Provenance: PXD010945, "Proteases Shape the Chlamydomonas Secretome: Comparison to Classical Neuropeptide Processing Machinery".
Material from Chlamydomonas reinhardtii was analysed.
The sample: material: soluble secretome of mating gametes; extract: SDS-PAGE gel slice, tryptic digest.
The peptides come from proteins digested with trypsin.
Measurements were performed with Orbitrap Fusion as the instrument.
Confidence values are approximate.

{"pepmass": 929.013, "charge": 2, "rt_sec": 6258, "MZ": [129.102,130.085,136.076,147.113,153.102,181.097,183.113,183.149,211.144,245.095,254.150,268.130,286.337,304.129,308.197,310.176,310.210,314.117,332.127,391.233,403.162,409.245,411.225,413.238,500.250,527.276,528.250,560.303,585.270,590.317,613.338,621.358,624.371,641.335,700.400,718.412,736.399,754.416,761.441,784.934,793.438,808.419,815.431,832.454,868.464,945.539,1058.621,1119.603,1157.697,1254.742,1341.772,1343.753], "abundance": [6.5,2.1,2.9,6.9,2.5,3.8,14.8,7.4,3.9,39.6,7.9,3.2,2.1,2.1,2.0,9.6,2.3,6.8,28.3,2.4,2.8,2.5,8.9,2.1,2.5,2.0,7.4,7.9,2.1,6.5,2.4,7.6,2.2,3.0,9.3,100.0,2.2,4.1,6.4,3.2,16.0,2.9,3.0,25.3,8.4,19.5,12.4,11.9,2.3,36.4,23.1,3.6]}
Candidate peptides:
1) VTAPM(ox)SPVLLNPPLTYK	99%
PTMs: oxidation on M5 | Theoretical neutral mass: 1856.0118 Da | Intensity explained: 85% | Bond coverage: 12 of 16 | Protein: CHRD domain-containing protein (CHLRE_12g533100v5, A0A2K3D4Y5) | Location: 109-125 | Organism: Chlamydomonas reinhardtii | Precursor neutral mass: 1856.011 Da | Residues the ladder does not order: V1-A3, P4-M5, P13-L14
Peak labels: 147.113 y1 | 310.176 y2 | 411.225 y3 | 621.358 y5 | 718.412 y6 | 832.454 y7 | 945.539 y8 | 1058.621 y9 | 1157.697 y10 | 1254.742 y11 | 1341.772 y12 | 793.438 y14^2+ | 129.102 y1-H2O | 130.085 y1-NH3 | 700.400 y6-H2O | 815.431 y7-NH3 | 736.399 y13-NH3^2+ | 761.441 y14-CH4SO^2+ | 183.113 b2-H2O | 254.150 b3-H2O | 585.270 b6-H2O | 183.149 internal PL-CO | 211.144 internal PL | 245.095 internal PM(ox) | 308.197 internal PPL | 310.210 internal PVL | 314.117 internal PM(ox)S-H2O | 332.127 internal PM(ox)S | 403.162 internal APM(ox)S | 409.245 internal PPLT | 528.250 internal PM(ox)SPV | 641.335 internal PM(ox)SPVL | 136.076 imm(Y)